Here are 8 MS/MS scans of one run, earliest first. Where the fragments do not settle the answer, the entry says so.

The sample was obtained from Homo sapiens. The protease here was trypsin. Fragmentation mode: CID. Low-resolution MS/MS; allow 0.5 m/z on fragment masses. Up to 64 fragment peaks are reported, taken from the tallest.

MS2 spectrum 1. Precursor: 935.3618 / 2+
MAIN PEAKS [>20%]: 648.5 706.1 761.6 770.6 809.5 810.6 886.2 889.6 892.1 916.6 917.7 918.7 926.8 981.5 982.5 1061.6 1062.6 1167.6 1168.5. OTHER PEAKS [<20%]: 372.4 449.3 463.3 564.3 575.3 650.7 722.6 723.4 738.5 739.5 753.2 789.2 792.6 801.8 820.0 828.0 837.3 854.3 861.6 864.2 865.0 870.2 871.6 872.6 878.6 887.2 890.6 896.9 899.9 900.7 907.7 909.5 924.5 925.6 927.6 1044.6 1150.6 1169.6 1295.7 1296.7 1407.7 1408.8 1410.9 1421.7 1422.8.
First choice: NTDEDKWGDAC[Propionamide]DNC[Carbamidomethyl]R (fairly high)
Annotated peaks: 809.5: y6, 1167.6: y9, 981.5: y8, 926.8: precursor-H2O^2, 770.6: y12^2, 1061.6: b9, 1168.5: y9 iso1, 889.6: b7, 1062.6: b9 iso1, 706.1: y11^2, 982.5: y8 iso1, 810.6: y6 iso1, 761.6: y12-H2O^2, 648.5: y10^2, 1295.7: y10, 871.6: b7-H2O, 924.5: y7, 738.5: y5, 890.6: b7 iso1, 878.6: y14^2, 828.0: y13^2, 449.3: y3, 575.3: b5, 1422.8: b12 iso1, 1421.7: b12, 1296.7: y10 iso1, 1044.6: b9-NH3, 872.6: b7-H2O iso1, 564.3: y4, 1150.6: y9-NH3, 1410.9: y11, 861.6: a7, 739.5: y5 iso1, 792.6: y6-NH3

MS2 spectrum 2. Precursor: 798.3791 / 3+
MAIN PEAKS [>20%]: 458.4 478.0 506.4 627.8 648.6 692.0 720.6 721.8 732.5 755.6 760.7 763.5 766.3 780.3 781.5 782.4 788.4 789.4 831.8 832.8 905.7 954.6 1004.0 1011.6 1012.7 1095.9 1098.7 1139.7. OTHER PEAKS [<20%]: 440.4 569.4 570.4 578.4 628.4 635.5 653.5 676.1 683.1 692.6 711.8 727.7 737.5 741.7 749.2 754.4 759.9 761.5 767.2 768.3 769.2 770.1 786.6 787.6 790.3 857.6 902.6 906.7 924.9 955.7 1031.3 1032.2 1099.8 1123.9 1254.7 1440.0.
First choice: GDTGAKGEP[Oxidation]GP[Oxidation]VGVQGPP[Oxidation]GPAGEEGK (low); GDTGAKGEP[Oxidation]GP[Oxidation]VGVQGPPGP[Oxidation]AGEEGK (very low)
Positional isomers that this scan does not fully resolve.
Annotated peaks (first sequence): 720.6: b16^2, 1011.6: y11, 954.6: y10, 478.0: y10^2, 692.0: b15^2, 648.6: y14^2, 627.8: b14^2, 1012.7: y11 iso1, 1095.9: b24^2, 506.4: y11^2, 1139.7: y12, 1098.7: b12, 578.4: b13^2, 955.7: y10 iso1, 1031.3: b23^2, 754.4: y16^2, 1440.0: b16, 857.6: y9, 769.2: b17^2, 570.4: b7-NH3 or y12^2, 569.4: b7-H2O or b13-H2O^2, 1254.7: b14, 902.6: b20^2, 1099.8: b12 iso1

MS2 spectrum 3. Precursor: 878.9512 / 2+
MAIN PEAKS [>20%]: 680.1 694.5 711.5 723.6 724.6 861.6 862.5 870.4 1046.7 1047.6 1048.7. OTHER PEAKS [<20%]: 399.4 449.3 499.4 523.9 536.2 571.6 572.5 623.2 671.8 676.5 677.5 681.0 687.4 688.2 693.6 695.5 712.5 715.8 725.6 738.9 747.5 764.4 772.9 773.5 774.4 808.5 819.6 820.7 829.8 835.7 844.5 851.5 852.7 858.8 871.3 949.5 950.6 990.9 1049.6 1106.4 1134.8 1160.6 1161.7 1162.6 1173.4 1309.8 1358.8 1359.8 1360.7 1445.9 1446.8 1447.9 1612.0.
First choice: VLVSPTNPPGATSSC[Propionamide]QK (medium)
Annotated peaks: 1046.7: y10, 870.4: precursor-H2O^2, 1047.6: y10 iso1, 680.1: y13^2, 723.6: y14^2, 711.5: b7, 694.5: b7-NH3, 1358.8: y13, 1359.8: y13 iso1, 949.5: y9, 712.5: b7 iso1, 772.9: y15^2, 695.5: b7-NH3 iso1, 1160.6: y11, 852.7: y8, 623.2: y5, 1445.9: y14, 829.8: y16^2, 693.6: b7-H2O, 1161.7: y11 iso1, 950.6: y9 iso1, 399.4: b4, 1134.8: b12, 523.9: y10^2, 1446.8: y14 iso1, 808.5: b8, 449.3: y3

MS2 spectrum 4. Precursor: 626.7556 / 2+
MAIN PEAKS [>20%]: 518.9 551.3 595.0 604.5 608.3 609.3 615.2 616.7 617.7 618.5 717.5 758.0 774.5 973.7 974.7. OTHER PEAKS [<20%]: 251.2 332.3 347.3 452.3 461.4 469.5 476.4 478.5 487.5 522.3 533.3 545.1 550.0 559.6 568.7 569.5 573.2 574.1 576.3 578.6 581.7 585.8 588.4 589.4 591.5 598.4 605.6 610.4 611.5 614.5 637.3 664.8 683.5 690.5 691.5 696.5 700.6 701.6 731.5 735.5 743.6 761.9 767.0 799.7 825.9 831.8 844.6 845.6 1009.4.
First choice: TDDFHDMM[Oxidation]PK (low); TDDFHDM[Oxidation]MPK (very low)
Positional isomers that this scan does not fully resolve.
Annotated peaks (first sequence): 617.7: precursor-H2O^2, 518.9: y8^2, 774.5: y6, 461.4: b4-H2O or y7^2, 731.5: b6, 522.3: y4, 637.3: y5, 1009.4: b8, 598.4: b5-H2O, 332.3: b3

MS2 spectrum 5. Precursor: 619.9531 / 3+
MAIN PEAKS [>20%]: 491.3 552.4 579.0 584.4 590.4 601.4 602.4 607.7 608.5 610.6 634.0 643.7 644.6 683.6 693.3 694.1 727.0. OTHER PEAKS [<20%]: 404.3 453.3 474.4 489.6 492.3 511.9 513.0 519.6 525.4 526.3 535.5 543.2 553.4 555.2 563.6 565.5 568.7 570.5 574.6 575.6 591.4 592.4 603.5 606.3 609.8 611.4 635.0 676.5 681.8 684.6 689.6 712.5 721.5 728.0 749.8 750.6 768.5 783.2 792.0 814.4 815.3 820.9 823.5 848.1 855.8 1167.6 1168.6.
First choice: M[Oxidation]GVEWTSC[Carbamidomethyl]AEVVSQEK as its M+2 isotope (medium)
Annotated peaks: 683.6: b12^2, 590.4: y5, 491.3: y4, 584.4: b10^2, 634.0: b11^2, 727.0: b13^2, 591.4: y5 iso1, 689.6: y6, 525.4: y9^2, 712.5: y12^2, 492.3: y4 iso1, 404.3: y3, 519.6: b9^2, 568.7: y10^2, 1167.6: b10

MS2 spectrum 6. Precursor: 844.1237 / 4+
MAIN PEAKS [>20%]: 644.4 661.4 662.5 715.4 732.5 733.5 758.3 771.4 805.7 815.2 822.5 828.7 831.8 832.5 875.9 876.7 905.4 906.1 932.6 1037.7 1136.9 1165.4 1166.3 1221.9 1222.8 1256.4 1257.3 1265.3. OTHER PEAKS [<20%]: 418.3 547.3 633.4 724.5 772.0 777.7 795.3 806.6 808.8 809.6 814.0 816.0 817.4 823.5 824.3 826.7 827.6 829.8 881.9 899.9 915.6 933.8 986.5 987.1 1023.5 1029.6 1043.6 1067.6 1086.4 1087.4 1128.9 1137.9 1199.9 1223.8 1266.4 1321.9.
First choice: M[Oxidation]VQEQC[Propionamide]C[Carbamidomethyl]HSQLEELHC[Carbamidomethyl]ATGISLANEQDR (very low)
Annotated peaks: 1165.4: b19^2, 732.5: y6, 661.4: y5, 905.4: b23^3, 815.2: b20^3, 1221.9: b20^2, 932.6: y8, 733.5: y6 iso1, 715.4: y6-NH3, 1265.3: b21^2, 662.5: y5 iso1, 644.4: y5-NH3, 986.5: b25^3, 1086.4: b17^2 or b8-NH3, 1321.9: b22^2, 1043.6: y26^3, 547.3: y4, 933.8: y8 iso1, 418.3: y3

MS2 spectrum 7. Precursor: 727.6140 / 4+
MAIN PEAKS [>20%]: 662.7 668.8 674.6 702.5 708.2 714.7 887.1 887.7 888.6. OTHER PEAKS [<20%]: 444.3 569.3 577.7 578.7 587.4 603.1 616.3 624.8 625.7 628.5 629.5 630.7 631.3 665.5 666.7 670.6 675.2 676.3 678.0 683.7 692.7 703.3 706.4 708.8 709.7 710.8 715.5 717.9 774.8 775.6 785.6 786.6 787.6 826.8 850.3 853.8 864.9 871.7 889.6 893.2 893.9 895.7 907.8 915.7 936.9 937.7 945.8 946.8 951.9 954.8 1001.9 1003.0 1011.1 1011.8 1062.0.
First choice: no peptide assigned

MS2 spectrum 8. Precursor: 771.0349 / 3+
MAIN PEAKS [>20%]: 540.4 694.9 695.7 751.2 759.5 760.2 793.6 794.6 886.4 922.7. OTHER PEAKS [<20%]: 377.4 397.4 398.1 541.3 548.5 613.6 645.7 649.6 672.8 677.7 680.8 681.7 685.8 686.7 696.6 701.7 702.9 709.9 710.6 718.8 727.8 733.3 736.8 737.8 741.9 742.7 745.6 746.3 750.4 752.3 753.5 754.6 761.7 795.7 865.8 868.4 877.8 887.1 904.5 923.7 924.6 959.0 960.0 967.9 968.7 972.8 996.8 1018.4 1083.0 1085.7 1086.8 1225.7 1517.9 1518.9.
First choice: VIHVVTSEMDN[Deamidated]YEPGVYTEK (medium); VIHVVTSEMDNYEPGVYTEK as its M+1 isotope (very low)
Either deamidation, or the instrument picked a heavier isotope.
Annotated peaks (first sequence): 793.6: y7, 759.5: b13^2, 751.2: b13-H2O^2, 794.6: y7 iso1, 922.7: y8, 695.7: b12^2, 886.4: b16^2, 540.4: y4, 923.7: y8 iso1, 397.4: y7^2, 686.7: b12-H2O^2, 967.9: b17^2, 877.8: b16-H2O^2, 1085.7: y9, 541.3: y4 iso1, 904.5: y8-H2O, 865.8: b8, 1086.8: y9 iso1, 996.8: b9, 377.4: y3, 649.6: b6, 548.5: b5